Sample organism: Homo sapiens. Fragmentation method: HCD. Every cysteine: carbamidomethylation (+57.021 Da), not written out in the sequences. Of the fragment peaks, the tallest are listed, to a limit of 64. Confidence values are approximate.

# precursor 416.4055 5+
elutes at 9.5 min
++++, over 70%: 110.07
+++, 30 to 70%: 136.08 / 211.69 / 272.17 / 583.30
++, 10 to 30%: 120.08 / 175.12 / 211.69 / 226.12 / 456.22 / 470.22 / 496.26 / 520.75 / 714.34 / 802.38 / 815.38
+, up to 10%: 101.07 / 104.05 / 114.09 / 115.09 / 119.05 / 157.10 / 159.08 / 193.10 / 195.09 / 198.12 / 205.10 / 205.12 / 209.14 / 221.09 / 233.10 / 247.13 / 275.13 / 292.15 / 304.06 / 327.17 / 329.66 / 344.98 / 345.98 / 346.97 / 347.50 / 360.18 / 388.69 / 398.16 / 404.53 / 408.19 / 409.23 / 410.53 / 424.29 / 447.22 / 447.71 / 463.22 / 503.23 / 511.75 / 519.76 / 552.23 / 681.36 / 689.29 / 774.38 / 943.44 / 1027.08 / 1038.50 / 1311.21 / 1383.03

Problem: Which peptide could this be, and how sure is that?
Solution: YGHGHHIHVPQTMSSHPR (confidence 99%)

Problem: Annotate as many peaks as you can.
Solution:
ion	m/z
imm. Q	101.07
imm. M	104.05
imm. H	110.07
imm. Y	136.08
y1	175.12
a2	193.10
int. GH	195.09
int. PQ-CO	198.12
int. TM-CO	205.10
y3 2+	205.12
b2	221.09
int. PQ	226.12
int. TM	233.10
int. HH-CO	247.13
y2	272.17
int. HH	275.13
y5 2+	292.15
int. PQT	327.17
y15 5+	344.98
y9 3+	347.50
y7 2+	408.19
y3	409.23
y8-H2O 2+	463.22
b8 2+	470.22
y4	496.26
y9-H2O 2+	511.75
b9 2+	519.76
y9 2+	520.75
b5	552.23
y5	583.30
b6	689.29
y6	714.34
a7	774.38
b7	802.38
y7	815.38
y8	943.44
b9	1038.50